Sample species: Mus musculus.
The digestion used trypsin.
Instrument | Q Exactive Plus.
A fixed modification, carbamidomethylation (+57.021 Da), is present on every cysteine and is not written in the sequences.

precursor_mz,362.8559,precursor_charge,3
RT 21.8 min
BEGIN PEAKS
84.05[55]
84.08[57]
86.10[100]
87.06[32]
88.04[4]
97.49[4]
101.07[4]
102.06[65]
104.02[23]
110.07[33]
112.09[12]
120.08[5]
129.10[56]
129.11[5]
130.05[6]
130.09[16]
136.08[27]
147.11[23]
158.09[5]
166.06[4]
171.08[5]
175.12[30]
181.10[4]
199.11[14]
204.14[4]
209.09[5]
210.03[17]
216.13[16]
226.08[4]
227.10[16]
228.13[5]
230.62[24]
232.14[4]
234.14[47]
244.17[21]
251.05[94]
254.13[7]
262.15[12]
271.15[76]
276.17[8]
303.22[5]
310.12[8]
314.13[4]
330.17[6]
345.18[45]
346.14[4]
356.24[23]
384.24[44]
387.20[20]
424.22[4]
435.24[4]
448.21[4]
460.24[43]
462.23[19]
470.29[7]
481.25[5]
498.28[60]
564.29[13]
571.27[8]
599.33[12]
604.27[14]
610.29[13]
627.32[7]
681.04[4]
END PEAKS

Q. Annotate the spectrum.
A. 147.11 y1, 234.14 y2, 460.24 y4, 230.62 y4^2, 271.15 b2, 384.24 b3, 498.28 b4, 627.32 b5, 129.10 y1-H2O, 130.09 y1-NH3, 216.13 y2-H2O, 345.18 y3-H2O, 571.27 y5-H2O, 254.13 b2-NH3, 481.25 b4-NH3, 610.29 b5-NH3, 129.11 a1, 356.24 a3, 470.29 a4, 599.33 a5, 199.11 internal EP-CO, 209.09 internal EP-H2O, 227.10 internal EP, 228.13 internal NL, 314.13 internal PES, 84.05 imm. E-H2O, 84.08 imm. K-NH3, 86.10 imm. L/I, 87.06 imm. N, 102.06 imm. E, 112.09 imm. R-NH3

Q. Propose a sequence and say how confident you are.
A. RNLNEPESK
Estimated confidence: very strong

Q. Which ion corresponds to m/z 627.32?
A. m/z 627.32, ion b5, the first 5 residues (RNLNE), charge 1+.

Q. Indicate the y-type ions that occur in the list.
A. y1, y2 and y4.

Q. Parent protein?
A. Serine/threonine-protein kinase MARK2 (Mark2, Q05512), residues 642 to 650.

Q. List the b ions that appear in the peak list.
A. b2, b3, b4 and b5.